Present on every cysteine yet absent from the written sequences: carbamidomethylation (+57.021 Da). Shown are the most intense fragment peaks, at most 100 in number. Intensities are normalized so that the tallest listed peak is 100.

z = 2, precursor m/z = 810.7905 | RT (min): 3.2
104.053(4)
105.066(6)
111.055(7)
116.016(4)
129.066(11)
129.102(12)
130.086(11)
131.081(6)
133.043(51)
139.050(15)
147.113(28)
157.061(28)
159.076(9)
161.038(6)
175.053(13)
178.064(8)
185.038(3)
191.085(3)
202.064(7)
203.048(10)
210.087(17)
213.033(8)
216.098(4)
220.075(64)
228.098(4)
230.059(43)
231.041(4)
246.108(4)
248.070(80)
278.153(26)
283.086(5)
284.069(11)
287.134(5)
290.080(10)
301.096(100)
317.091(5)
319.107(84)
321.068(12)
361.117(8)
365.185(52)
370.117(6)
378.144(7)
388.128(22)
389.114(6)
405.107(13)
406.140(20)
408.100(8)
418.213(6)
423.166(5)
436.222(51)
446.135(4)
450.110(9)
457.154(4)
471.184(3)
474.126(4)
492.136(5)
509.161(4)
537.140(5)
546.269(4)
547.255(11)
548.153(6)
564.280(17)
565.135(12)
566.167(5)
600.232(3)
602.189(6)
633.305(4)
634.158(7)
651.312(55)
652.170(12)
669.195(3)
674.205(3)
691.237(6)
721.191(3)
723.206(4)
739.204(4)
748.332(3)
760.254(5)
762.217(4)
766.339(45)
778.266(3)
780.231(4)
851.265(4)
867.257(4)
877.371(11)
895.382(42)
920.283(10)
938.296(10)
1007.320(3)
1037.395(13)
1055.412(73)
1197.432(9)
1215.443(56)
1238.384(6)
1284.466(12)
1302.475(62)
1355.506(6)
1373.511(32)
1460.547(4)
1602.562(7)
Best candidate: CSASCCEDSQASMK - high
Formula: C58H97N19O27S4
Calculated mass: 1619.5684 Da
Backbone bonds with an ion: 13 of 13
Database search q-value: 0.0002
Observed mass: 1619.566 Da
Order not fixed by the main ion series: none
Interpreted peaks: immonium M at 104.05; y1-H2O at 129.10; y1-NH3 at 130.09; internal SA-CO at 131.08; a1 at 133.04; y1 at 147.11; internal SA at 159.08; internal SQ at 216.10; a2 at 220.08; internal SAS-H2O at 228.10; b2-H2O at 230.06; internal SAS at 246.11; b2 at 248.07; y2 at 278.15; internal SQA at 287.13; internal CE at 290.08; b3-H2O at 301.10; b3 at 319.11; internal CC at 321.07; y3 at 365.19; a4 at 378.14; b4-H2O at 388.13; internal CED at 405.11; b4 at 406.14; internal SCC at 408.10; y4-H2O at 418.21; y4 at 436.22; internal CCE at 450.11; internal CEDS at 492.14; internal SCCE at 537.14; y5-H2O at 546.27; y5-NH3 at 547.26; b5-H2O at 548.15; y5 at 564.28; internal CCED at 565.14; b5 at 566.17; y6-H2O at 633.31; y6 at 651.31; y7-H2O at 748.33; y7 at 766.34; y8-H2O at 877.37; y8 at 895.38; y9-H2O at 1037.40; y9 at 1055.41; y10-H2O at 1197.43; y10 at 1215.44; b11-H2O at 1238.38; y11-H2O at 1284.47; y11 at 1302.48; y12-H2O at 1355.51; y12 at 1373.51; y13 at 1460.55

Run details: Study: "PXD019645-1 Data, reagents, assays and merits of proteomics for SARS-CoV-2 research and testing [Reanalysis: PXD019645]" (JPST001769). Protease: trypsin. These spectra were measured on Orbitrap Fusion Lumos.